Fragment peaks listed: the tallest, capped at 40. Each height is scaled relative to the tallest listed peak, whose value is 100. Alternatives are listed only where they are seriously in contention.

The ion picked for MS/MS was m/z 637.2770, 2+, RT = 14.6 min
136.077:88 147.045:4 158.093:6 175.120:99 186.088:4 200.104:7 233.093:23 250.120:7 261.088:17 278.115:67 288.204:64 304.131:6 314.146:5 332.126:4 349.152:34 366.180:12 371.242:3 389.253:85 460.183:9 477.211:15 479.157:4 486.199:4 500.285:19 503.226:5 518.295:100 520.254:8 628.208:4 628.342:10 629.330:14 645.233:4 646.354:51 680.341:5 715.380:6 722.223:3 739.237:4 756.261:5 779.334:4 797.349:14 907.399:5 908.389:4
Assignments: 175.120 is y(1), 288.204 is y(2), 389.253 is y(3), 518.295 is y(4), 646.354 is y(5), 797.349 is y(6), 278.115 is b(2), 349.152 is b(3), 477.211 is b(4), 628.208 is b(5), 756.261 is b(6), 158.093 is y(1)-NH3, 371.242 is y(3)-H2O, 500.285 is y(4)-H2O, 628.342 is y(5)-H2O, 629.330 is y(5)-NH3, 779.334 is y(6)-H2O, 907.399 is y(7)-H2O, 908.389 is y(7)-NH3, 261.088 is b(2)-NH3, 332.126 is b(3)-NH3, 460.183 is b(4)-NH3, 739.237 is b(6)-NH3, 250.120 is a(2), 186.088 is int NA, 200.104 is int AQ, 314.146 is int NAQ, 479.157 is int AQC[Trioxidation]Q, 136.077 is imm(Y)
Call: YNAQC[Trioxidation]QETIR (prob. 0.90)
Modified residues: trioxidation on C5 | Theoretical neutral mass: 1272.5405 Da | Backbone bonds with an ion: 8 of 9 | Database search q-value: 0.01 | From protein: Midkine (MDK, P21741) | Species: Homo sapiens | Observed mass: 1272.539 Da

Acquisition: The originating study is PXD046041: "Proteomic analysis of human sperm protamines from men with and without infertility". The sample material stems from Homo sapiens. Experimental condition: material: sperm; extract: acid-extracted protamines, gel bands of protamine 1 and 2. Enzyme: trypsin. The instrument was Orbitrap Fusion Lumos.